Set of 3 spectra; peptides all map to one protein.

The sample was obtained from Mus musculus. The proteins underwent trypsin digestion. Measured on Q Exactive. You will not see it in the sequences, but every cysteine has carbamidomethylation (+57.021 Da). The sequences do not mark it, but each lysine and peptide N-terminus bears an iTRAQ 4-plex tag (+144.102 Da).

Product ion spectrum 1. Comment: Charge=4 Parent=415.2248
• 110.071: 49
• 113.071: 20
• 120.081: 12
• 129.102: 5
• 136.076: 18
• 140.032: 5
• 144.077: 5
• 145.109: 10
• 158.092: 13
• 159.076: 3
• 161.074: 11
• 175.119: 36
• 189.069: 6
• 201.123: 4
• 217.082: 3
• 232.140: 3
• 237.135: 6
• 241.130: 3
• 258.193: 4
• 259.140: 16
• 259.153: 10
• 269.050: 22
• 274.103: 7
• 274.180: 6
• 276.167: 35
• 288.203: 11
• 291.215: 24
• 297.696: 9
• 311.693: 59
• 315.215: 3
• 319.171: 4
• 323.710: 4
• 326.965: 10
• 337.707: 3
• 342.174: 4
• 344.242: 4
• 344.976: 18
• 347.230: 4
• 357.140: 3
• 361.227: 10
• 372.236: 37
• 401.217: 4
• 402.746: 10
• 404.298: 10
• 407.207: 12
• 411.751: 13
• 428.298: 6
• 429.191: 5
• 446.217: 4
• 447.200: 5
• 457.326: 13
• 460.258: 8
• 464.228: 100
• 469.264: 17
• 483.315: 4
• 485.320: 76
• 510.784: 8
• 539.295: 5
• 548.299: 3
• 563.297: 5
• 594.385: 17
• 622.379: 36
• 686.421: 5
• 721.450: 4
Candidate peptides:
- NLLHVTDTGVGMTR 99%
Interpreted peaks: 175.119: y1 +R, 276.167: y2 +T, 407.207: y3 +M, 464.228: y4 +G, 563.297: y5 +V, 259.153: b1 +N, 372.236: b2 +L, 485.320: b3 +L, 622.379: b4 +H, 311.693: b4++, 721.450: b5 +V, 361.227: b5++, 411.751: b6++ +T, 469.264: b7++ +D, 548.299: b9++ +TG, 158.092: y1-NH3, 259.140: y2-NH3, 446.217: y4-H2O, 447.200: y4-NH3, 402.746: b6-H2O++, 460.258: b7-H2O++, 510.784: b8-H2O++, 539.295: b9-H2O++, 344.242: a2, 457.326: a3, 594.385: a4, 159.076: int TG, 161.074: int GM-CO, 189.069: int GM, 201.123: int VT, 217.082: int TD, 237.135: int HV, 274.103: int DTG, 110.071: immonium H, 145.109: tag ion

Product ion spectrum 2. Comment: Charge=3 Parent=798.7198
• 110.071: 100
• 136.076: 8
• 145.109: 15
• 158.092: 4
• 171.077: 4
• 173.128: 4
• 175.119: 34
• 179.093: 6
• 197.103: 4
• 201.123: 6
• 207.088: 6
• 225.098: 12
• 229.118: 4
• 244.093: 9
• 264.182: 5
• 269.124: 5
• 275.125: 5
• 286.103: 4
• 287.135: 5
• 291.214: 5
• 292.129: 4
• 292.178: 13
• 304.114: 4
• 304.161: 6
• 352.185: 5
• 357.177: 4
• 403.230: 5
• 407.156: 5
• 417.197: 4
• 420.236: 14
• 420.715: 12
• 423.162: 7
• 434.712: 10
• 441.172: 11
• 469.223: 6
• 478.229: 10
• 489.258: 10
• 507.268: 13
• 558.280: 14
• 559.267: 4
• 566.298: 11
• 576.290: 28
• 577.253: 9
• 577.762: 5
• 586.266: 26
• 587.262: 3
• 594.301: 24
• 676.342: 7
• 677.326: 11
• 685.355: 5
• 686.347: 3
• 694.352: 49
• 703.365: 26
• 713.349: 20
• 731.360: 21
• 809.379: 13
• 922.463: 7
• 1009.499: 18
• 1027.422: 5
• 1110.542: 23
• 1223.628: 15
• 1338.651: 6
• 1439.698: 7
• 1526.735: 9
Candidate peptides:
- FQSSHHSTDITSLDQYVER 99%
Interpreted peaks: 175.119: y1 +R, 304.161: y2 +E, 403.230: y3 +V, 566.298: y4 +Y, 694.352: y5 +Q, 809.379: y6 +D, 922.463: y7 +L, 1009.499: y8 +S, 1110.542: y9 +T, 1223.628: y10 +I, 1338.651: y11 +D, 1439.698: y12 +T, 1526.735: y13 +S, 292.178: b1 +F, 420.236: b2 +Q, 507.268: b3 +S, 594.301: b4 +S, 731.360: b5 +H, 434.712: b6++ +H, 478.229: b7++ +S, 586.266: b9++ +TD, 158.092: y1-NH3, 287.135: y2-NH3, 676.342: y5-H2O, 677.326: y5-NH3, 489.258: b3-H2O, 576.290: b4-H2O, 713.349: b5-H2O, 357.177: b5-H2O++, 469.223: b7-H2O++, 264.182: a1, 703.365: a5, 173.128: int SL-CO, 197.103: int SH-CO, 201.123: int SL, 207.088: int SH-H2O, 225.098: int SH, 229.118: int DI, 244.093: int DQ, 275.125: int HH, 286.103: int STD-H2O, 292.129: int QY, 304.114: int STD, 407.156: int DQY, 417.197: int STDI, 441.172: int HSTD, 110.071: immonium H, 136.076: immonium Y, 145.109: tag ion

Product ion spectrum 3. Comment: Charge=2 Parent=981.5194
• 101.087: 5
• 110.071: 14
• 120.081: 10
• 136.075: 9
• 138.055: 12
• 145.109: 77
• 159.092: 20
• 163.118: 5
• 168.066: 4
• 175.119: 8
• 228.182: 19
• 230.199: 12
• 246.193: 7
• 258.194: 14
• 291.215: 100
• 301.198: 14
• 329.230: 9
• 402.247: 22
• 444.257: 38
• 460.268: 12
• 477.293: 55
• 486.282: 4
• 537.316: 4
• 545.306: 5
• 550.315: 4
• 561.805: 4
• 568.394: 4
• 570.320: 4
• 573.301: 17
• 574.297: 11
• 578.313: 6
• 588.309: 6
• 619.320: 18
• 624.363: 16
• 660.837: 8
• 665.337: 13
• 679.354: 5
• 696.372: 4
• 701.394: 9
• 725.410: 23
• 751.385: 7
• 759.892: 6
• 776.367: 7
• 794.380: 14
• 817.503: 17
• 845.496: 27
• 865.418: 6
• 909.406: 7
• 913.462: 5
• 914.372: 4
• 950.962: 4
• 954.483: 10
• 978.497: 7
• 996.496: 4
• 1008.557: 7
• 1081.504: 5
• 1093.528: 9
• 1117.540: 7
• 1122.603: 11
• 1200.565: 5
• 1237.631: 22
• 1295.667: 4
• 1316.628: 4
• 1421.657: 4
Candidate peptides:
- IADEKYNDTFWK 99%
Interpreted peaks: 291.215: y1 +K, 477.293: y2 +W, 624.363: y3 +F, 725.410: y4 +T, 954.483: y6 +ND, 1117.540: y7 +Y, 759.892: y9++ +EK, 258.194: b1 +I, 329.230: b2 +A, 444.257: b3 +D, 573.301: b4 +E, 845.496: b5 +K, 1008.557: b6 +Y, 1122.603: b7 +N, 561.805: b7++, 1237.631: b8 +D, 619.320: b8++, 460.268: y2-NH3, 751.385: y9-NH3++, 660.837: b9-H2O++, 230.199: a1, 545.306: a4, 817.503: a5, 402.247: int EK, 588.309: int ADEK, 665.337: int KYND, 679.354: int EKYN, 120.081: immonium F, 136.075: immonium Y, 159.092: immonium W, 145.109: tag ion

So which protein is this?
Endoplasmin (Hsp90b1, P08113).

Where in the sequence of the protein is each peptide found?
NLLHVTDTGVGMTR (143-156), IADEKYNDTFWK (475-486), FQSSHHSTDITSLDQYVER (512-530).

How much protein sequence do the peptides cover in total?
Residue count: 45 covered of 802 total (6%).